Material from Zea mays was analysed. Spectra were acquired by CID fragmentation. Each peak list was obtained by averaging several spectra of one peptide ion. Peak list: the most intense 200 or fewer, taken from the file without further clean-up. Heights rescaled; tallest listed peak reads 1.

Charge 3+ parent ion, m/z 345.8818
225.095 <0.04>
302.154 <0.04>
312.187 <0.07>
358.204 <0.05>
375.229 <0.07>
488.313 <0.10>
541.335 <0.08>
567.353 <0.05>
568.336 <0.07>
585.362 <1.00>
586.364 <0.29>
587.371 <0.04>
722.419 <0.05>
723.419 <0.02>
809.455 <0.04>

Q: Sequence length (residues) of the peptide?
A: Residue count: 9.

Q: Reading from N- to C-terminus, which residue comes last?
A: Residue: arginine (R).

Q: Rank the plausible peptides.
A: LLSHPITVR
Probability: 0.99

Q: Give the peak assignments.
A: 225.10: internal SH; 312.19: internal PIT; 358.20: y3-NH3; 375.23: y3; 488.31: y4; 567.35: y5-H2O; 568.34: y5-NH3; 585.36: y5; 586.36: y5+i; 587.37: y5+2i; 722.42: y6; 723.42: y6+i; 809.46: y7

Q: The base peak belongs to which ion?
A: The signal at m/z 585.362 is annotated y5: the last 5 residues (PITVR), charge 1+.

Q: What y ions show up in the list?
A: y3, y4, y5, y6 and y7.